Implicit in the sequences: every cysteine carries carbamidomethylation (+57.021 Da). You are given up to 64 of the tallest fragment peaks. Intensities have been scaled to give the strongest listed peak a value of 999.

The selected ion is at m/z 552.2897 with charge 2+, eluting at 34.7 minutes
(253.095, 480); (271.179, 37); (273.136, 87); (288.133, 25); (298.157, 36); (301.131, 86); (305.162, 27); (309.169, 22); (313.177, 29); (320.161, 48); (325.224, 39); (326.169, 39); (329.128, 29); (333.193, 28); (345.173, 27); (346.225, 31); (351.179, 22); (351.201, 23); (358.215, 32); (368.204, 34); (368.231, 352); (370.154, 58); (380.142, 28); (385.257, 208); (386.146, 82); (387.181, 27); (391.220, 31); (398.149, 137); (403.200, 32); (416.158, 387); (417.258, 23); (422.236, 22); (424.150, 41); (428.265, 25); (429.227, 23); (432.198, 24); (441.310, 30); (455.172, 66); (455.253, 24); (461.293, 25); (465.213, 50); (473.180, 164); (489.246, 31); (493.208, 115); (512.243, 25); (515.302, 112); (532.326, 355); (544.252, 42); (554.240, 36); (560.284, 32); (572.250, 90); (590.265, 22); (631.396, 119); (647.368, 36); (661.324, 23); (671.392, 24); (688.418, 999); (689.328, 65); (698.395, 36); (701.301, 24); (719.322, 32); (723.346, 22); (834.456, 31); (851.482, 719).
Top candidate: DHYGVFPLR
How sure: high
Mods: none
Molecular formula: C52H74N14O13
Calculated mass: 1102.5560 Da
Cleavages seen: 5 of 8
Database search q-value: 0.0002
Protein match: DNA topoisomerase 2 (LOC123401725, A0A8I6YCV4)
Species: Hordeum vulgare
Neutral mass: 1102.565 Da
Annotation:
* 253.095 = b2
* 271.179 = y2-17
* 273.136 = internal HY-28
* 301.131 = internal HY
* 320.161 = internal YGV
* 358.215 = internal FPL
* 368.231 = y3-17
* 385.257 = y3
* 398.149 = b3-18
* 416.158 = b3
* 455.172 = b4-18
* 473.180 = b4
* 515.302 = y4-17
* 532.326 = y4
* 544.252 = a5
* 554.240 = b5-18
* 572.250 = b5
* 631.396 = y5
* 671.392 = y6-17
* 688.418 = y6
* 701.301 = b6-18
* 719.322 = b6
* 834.456 = y7-17
* 851.482 = y7

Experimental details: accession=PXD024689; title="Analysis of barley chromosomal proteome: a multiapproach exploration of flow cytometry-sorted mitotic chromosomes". The biological source of the sample is Hordeum vulgare. Sample conditions: strain: Morex. The digesting enzyme was trypsin. The measurements were made on maXis.